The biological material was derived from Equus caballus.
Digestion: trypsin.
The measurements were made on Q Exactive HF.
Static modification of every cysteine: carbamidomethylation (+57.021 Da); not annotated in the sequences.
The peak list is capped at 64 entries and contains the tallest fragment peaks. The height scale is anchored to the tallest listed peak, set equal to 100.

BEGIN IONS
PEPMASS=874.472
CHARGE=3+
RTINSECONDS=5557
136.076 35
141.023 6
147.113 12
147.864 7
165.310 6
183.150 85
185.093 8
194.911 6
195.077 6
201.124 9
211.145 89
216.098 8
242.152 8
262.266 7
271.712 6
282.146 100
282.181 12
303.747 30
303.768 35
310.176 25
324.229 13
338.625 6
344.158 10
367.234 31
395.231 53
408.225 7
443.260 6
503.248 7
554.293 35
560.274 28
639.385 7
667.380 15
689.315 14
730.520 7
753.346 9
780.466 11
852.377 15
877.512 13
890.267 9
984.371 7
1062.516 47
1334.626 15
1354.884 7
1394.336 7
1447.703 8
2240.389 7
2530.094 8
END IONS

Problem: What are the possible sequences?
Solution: (ac)-AAPLLPLSQQILTGNPLYESYYK
Assignment confidence: very strong

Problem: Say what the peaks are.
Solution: 136.076 imm. Y, 147.113 y1, 183.150 internal-PL-CO, 185.093 b2, 201.124 internal-LS, 211.145 internal-PL, 216.098 internal-SQ, 242.152 internal-QI, 282.146 b3, 282.181 internal-APL, 310.176 y2, 324.229 internal-PLL, 344.158 internal-SQQ, 367.234 a4, 395.231 b4, 503.248 internal-PLYE, 554.293 internal-PLSQQ, 560.274 y4, 667.380 internal-PLSQQI, 689.315 y5, 753.346 internal-PLYESY, 852.377 y6, 1062.516 y8, 1334.626 y11, 1447.703 y12

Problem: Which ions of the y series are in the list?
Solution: y1, y2, y4, y5, y6, y8, y11 and y12.

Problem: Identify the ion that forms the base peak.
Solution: The peak at m/z 282.146 belongs to b3, i.e. the first 3 residues (AAP), charge 1+.

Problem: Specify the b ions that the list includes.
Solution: b2, b3 and b4.

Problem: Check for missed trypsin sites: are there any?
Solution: Zero missed sites.